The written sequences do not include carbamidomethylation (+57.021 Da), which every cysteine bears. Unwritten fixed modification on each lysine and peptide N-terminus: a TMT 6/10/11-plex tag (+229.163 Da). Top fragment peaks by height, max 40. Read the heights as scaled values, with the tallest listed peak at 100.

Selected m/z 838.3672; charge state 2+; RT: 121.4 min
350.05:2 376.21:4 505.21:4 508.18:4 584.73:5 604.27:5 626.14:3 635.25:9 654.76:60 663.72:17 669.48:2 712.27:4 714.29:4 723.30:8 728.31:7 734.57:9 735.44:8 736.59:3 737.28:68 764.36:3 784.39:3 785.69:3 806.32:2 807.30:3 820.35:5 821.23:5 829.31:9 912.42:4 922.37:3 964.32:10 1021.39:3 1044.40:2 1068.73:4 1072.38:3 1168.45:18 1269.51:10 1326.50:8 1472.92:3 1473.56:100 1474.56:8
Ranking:
1. CDVCAEGFTGFPS | secure
Molecular formula: C69[13C]4H107N16[15N]O24S2
Calculated monoisotopic mass: 1674.7221 Da
Precursor mass error: -1.3 ppm
Bonds covered: 9 of 12
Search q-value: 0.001
Neutral mass: 1674.720 Da
Residues the ladder does not order: C1-D2, A5-E6, P12-S13
Fragment annotation: y3 (350.05) | y5 (508.18) | y7 (712.27) | y9 (912.42) | y10 (1072.38) | b2 (505.21) | b3 (604.27) | b4 (764.36) | b6 (964.32) | b7 (1021.39) | b8 (1168.45) | b9 (1269.51) | b10 (1326.50) | b11 (1473.56) | a5 (807.30) | p-H2O²⁺ (829.31) | b11 iso1 (1474.56)

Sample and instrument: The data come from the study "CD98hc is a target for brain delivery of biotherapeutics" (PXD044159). Source species: Homo sapiens. Enzyme used for proteolysis: trypsin. MS instrument: Orbitrap Fusion | fragmentation: CID. Low-resolution MS/MS; allow 0.5 m/z on fragment masses.